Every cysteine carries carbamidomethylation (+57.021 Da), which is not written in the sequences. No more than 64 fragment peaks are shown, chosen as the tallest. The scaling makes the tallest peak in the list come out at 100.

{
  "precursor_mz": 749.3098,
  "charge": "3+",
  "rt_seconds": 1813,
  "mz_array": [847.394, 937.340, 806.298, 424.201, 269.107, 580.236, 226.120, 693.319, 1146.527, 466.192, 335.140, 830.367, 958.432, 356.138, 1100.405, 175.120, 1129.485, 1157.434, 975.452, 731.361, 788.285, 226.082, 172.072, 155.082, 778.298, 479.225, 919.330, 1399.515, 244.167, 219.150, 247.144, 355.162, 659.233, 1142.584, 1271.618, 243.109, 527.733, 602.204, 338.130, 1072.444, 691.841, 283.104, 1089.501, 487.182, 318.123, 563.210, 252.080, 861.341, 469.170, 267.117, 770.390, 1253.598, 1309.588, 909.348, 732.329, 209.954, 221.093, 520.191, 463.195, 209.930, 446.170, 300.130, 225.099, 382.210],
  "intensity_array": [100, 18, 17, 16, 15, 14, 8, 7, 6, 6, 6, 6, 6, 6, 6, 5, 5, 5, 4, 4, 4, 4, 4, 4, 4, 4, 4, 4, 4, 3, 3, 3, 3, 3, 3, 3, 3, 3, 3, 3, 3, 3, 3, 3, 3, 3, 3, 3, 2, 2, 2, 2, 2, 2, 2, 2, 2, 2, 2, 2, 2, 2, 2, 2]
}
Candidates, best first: {"MHSMN[Deamidated]GFMYGNQPGLNMCR": "99%"}
Modified residues: deamidation on N5 | Elemental formula: C92H140N28O28S5 | Precursor error: +3.6 ppm | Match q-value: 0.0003
Matched peaks: 847.394 = y7, 937.340 = b8, 806.298 = b7, 424.201 = y7++, 269.107 = b2, 580.236 = y4, 226.120 = QP internal, 693.319 = y5, 1146.527 = y10, 466.192 = y3, 830.367 = y7-NH3, 958.432 = y8-NH3, 356.138 = b3, 1100.405 = b9, 175.120 = y1, 1129.485 = y10-NH3, 1157.434 = b10, 975.452 = y8, 788.285 = b7-H2O, 172.072 = GN internal, 155.082 = PG internal, 919.330 = b8-H2O, 1399.515 = b12, 659.233 = b6, 243.109 = NQ internal, 602.204 = b5, 338.130 = b3-H2O, 1089.501 = y9, 487.182 = b4, 318.123 = y2-NH3, 563.210 = y4-NH3, 469.170 = b8++, 1309.588 = y11, 909.348 = a8, 221.093 = YG internal, 463.195 = YGNQ internal, 300.130 = GNQ internal, 225.099 = HS internal, 382.210 = PGLN internal

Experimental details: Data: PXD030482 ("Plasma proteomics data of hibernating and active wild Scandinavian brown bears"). Biological source: Ursus arctos arctos. Experimental condition: material: blood plasma (EDTA); extract: 50K MWCO filter permeate. Peptides were produced with trypsin as the protease. Instrument = Q Exactive HF; fragmentation = HCD.